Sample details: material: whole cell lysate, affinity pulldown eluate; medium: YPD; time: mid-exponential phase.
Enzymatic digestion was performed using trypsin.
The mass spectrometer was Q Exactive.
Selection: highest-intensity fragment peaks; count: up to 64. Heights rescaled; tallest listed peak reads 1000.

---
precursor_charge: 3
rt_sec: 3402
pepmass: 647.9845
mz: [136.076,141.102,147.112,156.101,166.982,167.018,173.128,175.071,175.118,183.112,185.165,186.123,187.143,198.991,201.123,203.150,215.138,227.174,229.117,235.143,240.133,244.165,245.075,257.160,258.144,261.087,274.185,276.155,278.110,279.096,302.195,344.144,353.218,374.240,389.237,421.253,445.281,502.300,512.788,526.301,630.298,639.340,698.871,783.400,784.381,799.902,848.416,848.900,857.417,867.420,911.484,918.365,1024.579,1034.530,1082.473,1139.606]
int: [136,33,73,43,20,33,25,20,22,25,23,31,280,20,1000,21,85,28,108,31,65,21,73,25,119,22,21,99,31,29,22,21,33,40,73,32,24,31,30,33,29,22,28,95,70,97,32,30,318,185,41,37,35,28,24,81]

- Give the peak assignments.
  147.112	y1
276.155	y2
389.237	y3
526.301	y4
783.400	y6
911.484	y7
1024.579	y8
512.788	y8^2+
1139.606	y9
698.871	y11^2+
799.902	y13^2+
857.417	y14^2+
229.117	b2
344.144	b3
918.365	b8
258.144	y2-18
848.416	y14-18^2+
848.900	y14-17^2+
201.123	a2
245.075	internal DE

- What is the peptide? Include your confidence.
  1. DIDSDEKDLKEQHIEK (prob. 99%)

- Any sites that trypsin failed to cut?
  Cleavage did not occur after K7 and K10; the total is 2.

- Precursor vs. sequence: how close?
  The error is -0.5 ppm, given a calculated m/z of 647.9848.

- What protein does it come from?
  Bifunctional purine biosynthesis protein ADE17 (ADE17, P38009), residues 81 to 96.